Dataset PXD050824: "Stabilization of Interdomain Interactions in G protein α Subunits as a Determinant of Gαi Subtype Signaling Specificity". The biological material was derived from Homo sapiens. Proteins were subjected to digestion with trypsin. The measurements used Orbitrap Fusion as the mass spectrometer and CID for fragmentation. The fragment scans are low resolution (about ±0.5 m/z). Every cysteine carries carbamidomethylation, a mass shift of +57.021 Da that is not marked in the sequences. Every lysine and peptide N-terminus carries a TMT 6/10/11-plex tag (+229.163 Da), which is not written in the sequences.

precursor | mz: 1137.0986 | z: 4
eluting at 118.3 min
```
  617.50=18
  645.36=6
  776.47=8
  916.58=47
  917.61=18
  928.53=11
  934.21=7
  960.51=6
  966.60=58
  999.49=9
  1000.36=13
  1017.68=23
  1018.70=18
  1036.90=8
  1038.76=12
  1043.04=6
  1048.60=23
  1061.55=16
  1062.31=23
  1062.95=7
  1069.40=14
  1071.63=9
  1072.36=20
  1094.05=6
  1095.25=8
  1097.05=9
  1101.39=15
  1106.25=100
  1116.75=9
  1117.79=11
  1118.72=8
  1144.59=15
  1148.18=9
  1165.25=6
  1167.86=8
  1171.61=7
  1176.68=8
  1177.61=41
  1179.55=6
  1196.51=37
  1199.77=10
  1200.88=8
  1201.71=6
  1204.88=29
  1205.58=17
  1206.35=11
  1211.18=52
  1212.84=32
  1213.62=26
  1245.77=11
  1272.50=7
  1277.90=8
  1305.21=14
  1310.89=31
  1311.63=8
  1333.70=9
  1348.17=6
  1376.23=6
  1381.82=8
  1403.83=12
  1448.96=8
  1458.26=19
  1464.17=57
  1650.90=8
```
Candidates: {"SSSTALTTNVTEQTEKDGDKDVFASEVTPSDLQK": "probable, 90%"}
Chemical formula: C183[13C]16H326N44[15N]4O71
Calculated mass: 4544.3793 Da
Error: -3.1 ppm
Matched intensity: 25%
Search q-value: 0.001
Protein: Protein ELYS (AHCTF1, Q8WYP5)
Protein positions: 1342-1375
Species: Homo sapiens
Explained peaks:
y6: 916.58
b19^2: 1212.84
b23^3: 1048.60
y7: 1017.68
y7 iso1: 1018.70
y3: 617.50
y6 iso1: 917.61
y18^2: 1205.58
b16^2: 1069.40
y11: 1403.83
b17-H2O^2: 1117.79
y9: 1245.77
y8: 1116.75
b22^3 or y7-H2O: 999.49
b6: 776.47
b5-H2O: 645.36